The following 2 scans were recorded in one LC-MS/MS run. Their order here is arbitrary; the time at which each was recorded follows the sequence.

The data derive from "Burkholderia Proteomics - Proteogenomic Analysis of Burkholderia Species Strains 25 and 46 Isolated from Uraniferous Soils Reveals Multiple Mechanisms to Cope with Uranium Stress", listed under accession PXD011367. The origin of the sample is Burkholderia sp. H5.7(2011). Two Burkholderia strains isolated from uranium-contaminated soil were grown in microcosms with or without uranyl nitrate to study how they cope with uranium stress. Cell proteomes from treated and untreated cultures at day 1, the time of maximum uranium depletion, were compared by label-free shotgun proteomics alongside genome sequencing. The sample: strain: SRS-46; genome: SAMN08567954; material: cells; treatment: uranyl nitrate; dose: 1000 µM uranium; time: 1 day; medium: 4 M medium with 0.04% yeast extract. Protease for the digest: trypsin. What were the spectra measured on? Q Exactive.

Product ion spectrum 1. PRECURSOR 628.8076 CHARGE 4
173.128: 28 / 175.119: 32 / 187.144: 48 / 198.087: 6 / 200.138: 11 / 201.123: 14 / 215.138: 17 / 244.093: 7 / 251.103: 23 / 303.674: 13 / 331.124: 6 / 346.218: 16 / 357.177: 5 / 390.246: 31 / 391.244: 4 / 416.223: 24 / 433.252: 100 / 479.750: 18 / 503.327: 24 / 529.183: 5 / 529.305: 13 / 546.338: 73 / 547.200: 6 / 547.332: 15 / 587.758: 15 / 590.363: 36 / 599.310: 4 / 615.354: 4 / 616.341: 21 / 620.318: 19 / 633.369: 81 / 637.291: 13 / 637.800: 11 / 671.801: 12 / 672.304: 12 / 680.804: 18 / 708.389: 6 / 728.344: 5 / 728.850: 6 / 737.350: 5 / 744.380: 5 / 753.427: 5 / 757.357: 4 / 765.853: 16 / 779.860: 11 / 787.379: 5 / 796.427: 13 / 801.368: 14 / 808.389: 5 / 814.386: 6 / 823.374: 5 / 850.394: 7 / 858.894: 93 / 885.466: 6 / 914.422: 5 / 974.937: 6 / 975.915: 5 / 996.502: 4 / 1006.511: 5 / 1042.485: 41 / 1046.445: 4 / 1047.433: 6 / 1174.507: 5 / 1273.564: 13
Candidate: ASGDTDAKYHQVSLGADYSLSK[Carbamyl]R, 0.90
Peak annotations: 433.25 y3, 858.89 b17^2, 633.37 y5, 546.34 y4, 175.12 y1, 173.13 int SL-CO, 416.22 y3-NH3, 251.10 int YS, 616.34 y5-NH3, 620.32 y11^2, 680.80 b13^2, 346.22 y2, 765.85 b15^2, 587.76 b11^2, 801.37 b16^2, 201.12 int SL, 1273.56 b12, 529.31 y4-NH3, 796.43 y6, 637.29 b12^2, 672.30 b13-NH3^2, 671.80 b13-H2O^2, 200.14 int AK, 244.09 int GAD, 850.39 b17-NH3^2, 198.09 b3-H2O, 728.85 b14-NH3^2, 974.94 b19-H2O^2, 331.12 b4, 814.39 y22^3, 547.20 b6, 737.35 b14^2, 529.18 b6-H2O, 1174.51 b11, 728.34 b14-H2O^2, 357.18 int LGAD, 615.35 y5-H2O, 757.36 b15-NH3^2, 1046.45 b10
RT (min): 34.4

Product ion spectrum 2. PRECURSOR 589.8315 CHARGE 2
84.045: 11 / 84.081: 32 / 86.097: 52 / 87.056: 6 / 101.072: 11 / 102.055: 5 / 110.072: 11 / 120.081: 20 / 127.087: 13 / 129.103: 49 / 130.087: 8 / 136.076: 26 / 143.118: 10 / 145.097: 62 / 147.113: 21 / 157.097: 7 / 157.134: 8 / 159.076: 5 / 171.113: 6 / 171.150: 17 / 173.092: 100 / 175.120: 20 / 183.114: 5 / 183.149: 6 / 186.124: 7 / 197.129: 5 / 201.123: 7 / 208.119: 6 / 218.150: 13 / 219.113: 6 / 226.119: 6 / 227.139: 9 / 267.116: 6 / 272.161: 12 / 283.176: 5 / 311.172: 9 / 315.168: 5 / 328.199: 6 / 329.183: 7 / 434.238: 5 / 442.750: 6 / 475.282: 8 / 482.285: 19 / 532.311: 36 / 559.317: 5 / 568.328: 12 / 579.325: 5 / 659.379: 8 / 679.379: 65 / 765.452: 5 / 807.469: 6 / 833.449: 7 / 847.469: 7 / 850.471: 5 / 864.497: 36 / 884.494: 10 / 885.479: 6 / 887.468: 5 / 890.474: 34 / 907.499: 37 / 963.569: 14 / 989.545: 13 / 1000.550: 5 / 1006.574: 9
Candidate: TAVGK[Carbamyl]FGGSLAK, 0.90
Peak annotations: 173.09 b2, 679.38 y7, 145.10 a2, 86.10 L/I immonium, 129.10 y1-H2O, 907.50 y9, 532.31 y6, 890.47 y9-NH3, 84.08 K-NH3 immonium, 147.11 y1, 120.08 F immonium, 989.55 y10-NH3, 218.15 y2, 272.16 b3, 143.12 int AV-CO, 311.17 b4-H2O, 1006.57 y10, 475.28 y5, 130.09 y1-NH3, 157.10 int VG, 201.12 y2-NH3, 329.18 b4, 833.45 y8-NH3, 328.20 int VGK[Carbamyl], 171.11 int AV, 850.47 y8, 315.17 int GGSL
RT (min): 32.1